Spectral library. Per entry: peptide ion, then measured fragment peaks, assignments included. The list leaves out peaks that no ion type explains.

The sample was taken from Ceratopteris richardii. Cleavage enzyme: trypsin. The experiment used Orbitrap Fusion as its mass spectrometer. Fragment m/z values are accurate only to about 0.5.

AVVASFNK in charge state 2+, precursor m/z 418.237
143.07 10 a(2)
170.93 24 b(2)
270.12 10 b(3)
333.23 22 y(6)^2+
341.08 12 b(4)
382.79 4 y(7)^2+
409.35 48 prec-H2O^2+
410.05 5 b(5)-H2O
495.11 16 y(4)
496.19 6 y(4) isotope
566.05 30 y(5)
567.13 7 y(5) isotope
665.17 100 y(6)
666.10 38 y(6) isotope
Chance of being right: 99%